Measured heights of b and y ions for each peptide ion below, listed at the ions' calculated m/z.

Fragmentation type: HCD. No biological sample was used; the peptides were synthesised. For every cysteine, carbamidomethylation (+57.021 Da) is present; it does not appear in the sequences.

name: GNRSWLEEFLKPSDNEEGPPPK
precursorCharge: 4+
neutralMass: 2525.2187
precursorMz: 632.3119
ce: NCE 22
peakList:
- [147.113, 11, "y1"]
- [171.113, 4, "y3++"]
- [219.639, 9, "y4++"]
- [244.166, 23, "y2"]
- [248.150, 13, "y5++"]
- [301.146, 6, "b5++"]
- [341.218, 25, "y3"]
- [357.688, 34, "b6++"]
- [422.209, 48, "b7++"]
- [434.214, 5, "y8++"]
- [438.271, 35, "y4"]
- [486.730, 39, "b8++"]
- [495.293, 94, "y5"]
- [518.931, 5, "y14+++"]
- [560.265, 36, "b9++"]
- [583.770, 13, "y11++"]
- [591.957, 4, "b15+++"]
- [601.284, 32, "b5"]
- [604.960, 6, "y16+++"]
- [616.807, 20, "b10++"]
- [624.335, 77, "y6"]
- [634.971, 39, "b16+++"]
- [642.655, 7, "y17+++"]
- [647.817, 38, "y12++"]
- [677.985, 4, "b17+++"]
- [680.854, 9, "b11++"]
- [696.992, 6, "b18+++"]
- [704.359, 60, "y13++"]
- [714.368, 58, "b6"]
- [753.378, 14, "y7"]
- [772.896, 7, "b13++"]
- [777.894, 96, "y14++"]
- [830.410, 37, "b14++"]
- [842.415, 100, "y15++"]
- [843.411, 46, "b7"]
- [887.431, 55, "b15++"]
- [906.936, 70, "y16++"]
- [951.953, 51, "b16++"]
- [963.478, 6, "y17++"]
- [972.453, 20, "b8"]
- [1044.985, 11, "b18++"]
- [1119.522, 5, "b9"]
- [1166.532, 15, "y11"]
- [1232.606, 9, "b10"]
- [1360.701, 5, "b11"]

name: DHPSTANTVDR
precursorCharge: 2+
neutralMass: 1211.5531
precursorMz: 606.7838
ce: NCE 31
peakList:
- [175.119, 8, "y1"]
- [253.093, 75, "b2"]
- [290.146, 1, "y2"]
- [350.146, 1, "b3"]
- [389.214, 1, "y3"]
- [437.178, 1, "b4"]
- [480.741, 15, "y9++"]
- [490.262, 1, "y4"]
- [549.270, 3, "y10++"]
- [604.305, 2, "y5"]
- [675.342, 3, "y6"]
- [776.390, 6, "y7"]
- [863.422, 11, "y8"]
- [960.474, 100, "y9"]
- [1038.449, 1, "b10"]

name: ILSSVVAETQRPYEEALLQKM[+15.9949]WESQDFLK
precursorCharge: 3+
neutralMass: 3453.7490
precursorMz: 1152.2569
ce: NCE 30
peakList:
- [147.113, 39, "y1"]
- [227.175, 100, "b2"]
- [260.197, 31, "y2"]
- [314.207, 37, "b3"]
- [500.308, 31, "b5"]
- [522.292, 31, "y4"]
- [737.383, 35, "y6"]
- [866.425, 31, "y7"]
- [887.455, 57, "b16++"]
- [1052.505, 70, "y8"]
- [1184.663, 41, "b11"]
- [1199.540, 60, "y9"]
- [1327.635, 31, "y10"]
- [1328.657, 37, "y21++"]

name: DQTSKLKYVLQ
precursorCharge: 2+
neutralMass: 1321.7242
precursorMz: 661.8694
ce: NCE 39
peakList:
- [147.076, 100, "y1"]
- [244.093, 67, "b2"]
- [260.160, 49, "y2"]
- [345.140, 14, "b3"]
- [359.229, 1, "y3"]
- [432.173, 5, "b4"]
- [446.287, 1, "y7++"]
- [482.759, 4, "b8++"]
- [540.327, 1, "y9++"]
- [560.267, 4, "b5"]
- [650.387, 7, "y5"]
- [673.352, 17, "b6"]
- [763.471, 3, "y6"]
- [801.446, 5, "b7"]
- [891.566, 3, "y7"]
- [964.510, 6, "b8"]
- [978.598, 3, "y8"]
- [1063.578, 4, "b9"]
- [1079.646, 2, "y9"]
- [1176.662, 1, "b10"]

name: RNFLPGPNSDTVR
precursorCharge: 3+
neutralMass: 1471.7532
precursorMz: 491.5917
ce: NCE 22
peakList:
- [175.119, 2, "y1"]
- [209.614, 1, "b3++"]
- [266.156, 10, "b4++"]
- [271.151, 2, "b2"]
- [274.187, 1, "y2"]
- [289.151, 1, "y5++"]
- [314.682, 5, "b5++"]
- [343.193, 5, "b6++"]
- [375.235, 5, "y3"]
- [391.719, 1, "b7++"]
- [394.698, 61, "y7++"]
- [418.220, 37, "b3"]
- [423.209, 1, "y8++"]
- [448.741, 1, "b8++"]
- [471.736, 100, "y9++"]
- [490.262, 10, "y4"]
- [492.257, 15, "b9++"]
- [528.278, 2, "y10++"]
- [531.304, 99, "b4"]
- [577.294, 18, "y5"]
- [600.294, 1, "b11++"]
- [628.357, 1, "b5"]
- [685.378, 54, "b6"]
- [691.337, 16, "y6"]
- [788.390, 13, "y7"]
- [845.411, 16, "y8"]
- [896.474, 1, "b8"]
- [942.464, 18, "y9"]

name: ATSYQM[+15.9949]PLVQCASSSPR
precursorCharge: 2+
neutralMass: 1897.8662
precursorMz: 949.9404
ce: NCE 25
peakList:
- [173.092, 1, "b2"]
- [175.119, 1, "y1"]
- [260.124, 2, "b3"]
- [272.172, 12, "y2"]
- [359.204, 8, "y3"]
- [423.187, 3, "b4"]
- [446.236, 5, "y4"]
- [533.268, 10, "y5"]
- [551.246, 10, "b5"]
- [601.303, 4, "y11++"]
- [604.305, 6, "y6"]
- [674.821, 9, "y12++"]
- [698.281, 28, "b6"]
- [738.850, 13, "y13++"]
- [764.336, 18, "y7"]
- [795.334, 1, "b7"]
- [820.382, 8, "y14++"]
- [863.898, 10, "y15++"]
- [892.394, 47, "y8"]
- [908.418, 6, "b8"]
- [914.422, 1, "y16++"]
- [991.463, 18, "y9"]
- [1007.487, 12, "b9"]
- [1104.547, 4, "y10"]
- [1135.545, 3, "b10"]
- [1201.599, 100, "y11"]
- [1295.576, 1, "b11"]
- [1348.635, 22, "y12"]
- [1366.613, 2, "b12"]
- [1453.645, 1, "b13"]
- [1476.693, 6, "y13"]
- [1540.677, 1, "b14"]
- [1627.709, 1, "b15"]
- [1639.757, 1, "y14"]
- [1726.789, 1, "y15"]

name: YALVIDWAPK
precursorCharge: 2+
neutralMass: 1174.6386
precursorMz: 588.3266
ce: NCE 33
peakList:
- [147.113, 15, "y1"]
- [235.108, 100, "b2"]
- [244.166, 51, "y2"]
- [315.203, 16, "y3"]
- [348.192, 41, "b3"]
- [365.200, 1, "y6++"]
- [414.734, 2, "y7++"]
- [447.260, 7, "b4"]
- [471.276, 2, "y8++"]
- [501.282, 20, "y4"]
- [616.309, 19, "y5"]
- [675.371, 6, "b6"]
- [729.393, 56, "y6"]
- [828.461, 35, "y7"]
- [941.545, 29, "y8"]
- [1012.583, 12, "y9"]

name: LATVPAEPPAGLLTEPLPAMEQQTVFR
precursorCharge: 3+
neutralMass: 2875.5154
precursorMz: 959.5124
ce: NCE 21
peakList:
- [175.119, 7, "y1"]
- [185.128, 3, "b2"]
- [286.176, 9, "b3"]
- [322.187, 16, "y2"]
- [385.245, 28, "b4"]
- [421.256, 4, "y3"]
- [522.303, 5, "y4"]
- [553.334, 2, "b6"]
- [603.800, 97, "y10++"]
- [682.377, 39, "b7"]
- [708.869, 100, "y12++"]
- [773.390, 9, "y13++"]
- [778.421, 6, "y6"]
- [779.430, 22, "b8"]
- [823.914, 10, "y14++"]
- [880.456, 5, "y15++"]
- [907.463, 10, "y7"]
- [1004.541, 4, "b11"]
- [1038.504, 9, "y8"]
- [1098.080, 45, "y20++"]
- [1109.541, 5, "y9"]
- [1117.625, 19, "b12"]
- [1198.120, 3, "y22++"]
- [1206.594, 77, "y10"]
- [1230.709, 12, "b13"]
- [1246.646, 42, "y23++"]
- [1319.678, 5, "y11"]
- [1331.757, 5, "b14"]
- [1416.730, 80, "y12"]
- [1460.800, 26, "b15"]
- [1646.821, 5, "y14"]
- [1670.936, 13, "b17"]

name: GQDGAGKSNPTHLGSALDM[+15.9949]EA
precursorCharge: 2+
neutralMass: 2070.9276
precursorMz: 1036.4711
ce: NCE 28
peakList:
- [186.087, 22, "b2"]
- [219.098, 6, "y2"]
- [301.114, 21, "b3"]
- [358.136, 12, "b4"]
- [366.133, 51, "y3"]
- [429.173, 20, "b5"]
- [481.160, 32, "y4"]
- [486.194, 9, "b6"]
- [530.242, 10, "y10++"]
- [575.765, 6, "b12++"]
- [594.244, 20, "y5"]
- [614.289, 24, "b7"]
- [632.307, 12, "b13++"]
- [660.818, 7, "b14++"]
- [665.281, 16, "y6"]
- [701.321, 27, "b8"]
- [704.334, 29, "b15++"]
- [739.853, 32, "b16++"]
- [793.878, 9, "y15++"]
- [796.395, 36, "b17++"]
- [809.335, 25, "y8"]
- [815.364, 73, "b9"]
- [822.388, 20, "y16++"]
- [853.908, 100, "b18++"]
- [857.907, 6, "y17++"]
- [886.418, 52, "y18++"]
- [912.417, 17, "b10"]
- [922.419, 26, "y9"]
- [927.426, 31, "b19++"]
- [943.931, 26, "y19++"]
- [991.947, 47, "b20++"]
- [1013.465, 27, "b11"]
- [1059.478, 30, "y10"]
- [1150.524, 52, "b12"]
- [1160.525, 6, "y11"]
- [1257.578, 46, "y12"]
- [1263.608, 66, "b13"]
- [1320.629, 15, "b14"]
- [1371.621, 15, "y13"]
- [1407.661, 17, "b15"]
- [1458.653, 26, "y14"]
- [1478.698, 27, "b16"]
- [1586.748, 7, "y15"]
- [1591.782, 26, "b17"]
- [1643.769, 14, "y16"]
- [1706.809, 18, "b18"]

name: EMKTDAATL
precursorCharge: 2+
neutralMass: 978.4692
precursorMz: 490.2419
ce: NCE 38
peakList:
- [132.102, 100, "y1"]
- [233.150, 82, "y2"]
- [389.185, 6, "b3"]
- [490.233, 7, "b4"]
- [605.260, 8, "b5"]
- [676.297, 16, "b6"]
- [747.334, 11, "b7"]

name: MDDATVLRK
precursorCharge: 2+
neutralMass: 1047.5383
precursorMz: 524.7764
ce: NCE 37
peakList:
- [147.113, 22, "y1"]
- [247.075, 25, "b2"]
- [303.214, 12, "y2"]
- [308.711, 7, "y5++"]
- [344.229, 7, "y6++"]
- [362.102, 41, "b3"]
- [416.298, 22, "y3"]
- [459.256, 5, "y8++"]
- [515.366, 29, "y4"]
- [616.414, 72, "y5"]
- [687.451, 56, "y6"]
- [802.478, 100, "y7"]
- [917.505, 79, "y8"]

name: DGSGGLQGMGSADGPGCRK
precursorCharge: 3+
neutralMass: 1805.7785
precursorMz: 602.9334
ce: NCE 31
peakList:
- [147.113, 7, "y1"]
- [173.056, 20, "b2"]
- [260.088, 11, "b3"]
- [309.163, 6, "y5++"]
- [337.674, 24, "y6++"]
- [374.131, 9, "b5"]
- [395.187, 3, "y7++"]
- [430.706, 3, "y8++"]
- [474.222, 6, "y9++"]
- [487.215, 5, "b6"]
- [502.733, 24, "y10++"]
- [568.253, 14, "y11++"]
- [596.763, 100, "y12++"]
- [617.319, 10, "y5"]
- [660.793, 60, "y13++"]
- [674.340, 53, "y6"]
- [717.335, 26, "y14++"]
- [745.846, 41, "y15++"]
- [774.356, 69, "y16++"]
- [789.367, 13, "y7"]
- [817.872, 20, "y17++"]
- [860.404, 10, "y8"]
- [947.436, 6, "y9"]
- [1004.458, 22, "y10"]
- [1135.498, 4, "y11"]
- [1192.520, 10, "y12"]

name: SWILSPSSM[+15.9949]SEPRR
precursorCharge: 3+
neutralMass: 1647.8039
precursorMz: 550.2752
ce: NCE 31
peakList:
- [175.119, 5, "y1"]
- [274.119, 85, "b2"]
- [387.203, 14, "b3"]
- [396.195, 1, "y6++"]
- [428.273, 10, "y3"]
- [439.711, 1, "y7++"]
- [483.227, 1, "y8++"]
- [531.753, 36, "y9++"]
- [557.315, 1, "y4"]
- [575.269, 60, "y10++"]
- [587.319, 1, "b5"]
- [631.812, 100, "y11++"]
- [644.347, 1, "y5"]
- [688.354, 95, "y12++"]
- [781.393, 1, "y13++"]
- [791.383, 1, "y6"]
- [1062.500, 1, "y9"]
- [1149.532, 1, "y10"]